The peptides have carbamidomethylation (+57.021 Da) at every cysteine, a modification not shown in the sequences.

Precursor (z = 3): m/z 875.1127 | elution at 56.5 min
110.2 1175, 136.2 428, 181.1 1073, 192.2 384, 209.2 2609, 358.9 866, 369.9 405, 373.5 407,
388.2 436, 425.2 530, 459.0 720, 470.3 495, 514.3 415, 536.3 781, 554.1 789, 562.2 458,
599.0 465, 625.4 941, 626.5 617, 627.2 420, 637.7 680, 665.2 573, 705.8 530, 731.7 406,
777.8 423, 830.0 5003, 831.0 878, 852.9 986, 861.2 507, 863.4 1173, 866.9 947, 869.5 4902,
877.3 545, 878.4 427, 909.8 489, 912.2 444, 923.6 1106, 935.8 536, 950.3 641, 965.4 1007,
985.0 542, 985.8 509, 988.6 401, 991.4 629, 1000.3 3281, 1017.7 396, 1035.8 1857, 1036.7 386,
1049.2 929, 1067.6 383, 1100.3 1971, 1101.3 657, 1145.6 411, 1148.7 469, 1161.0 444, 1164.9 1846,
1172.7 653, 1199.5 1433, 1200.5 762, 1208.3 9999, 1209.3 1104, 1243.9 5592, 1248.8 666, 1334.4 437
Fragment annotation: y5 (665.2); y14(2+) (830.0); y17(2+) (1000.3); y18(2+) (1035.8); y19(2+) (1100.3); y20(2+) (1164.9); y21(2+) (1208.3); y22(2+) (1243.9); b2 (209.2); b4 (425.2); b5 (554.1); b6 (625.4); b9 (965.4); b16(2+) (866.9); b17(2+) (923.6); b21(2+) (1161.0); b5-H2O (536.3); a2 (181.1); y21-H2O(2+) or y21-NH3(2+) (1199.5); precursor-H2O(3+) (869.5); H immonium (110.2); Y immonium (136.2)
ID: HASEEAPQDGQLRDVVIIAQYQR
Conf.: 99%
Modified residues: none
Explained intensity: 67%
Residues whose order the peaks leave open: P7-D9, G10-V16, A19-Y21, Q22-R23

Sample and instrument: Biological source: Methylorubrum extorquens PA1. The sample: strain: PA1; material: bacterial cells; setting: in planta (Arabidopsis thaliana phyllosphere). The protease used was trypsin. Fragmentation: HCD; instrument: Orbitrap Fusion. Fragment tolerance: 0.5 m/z.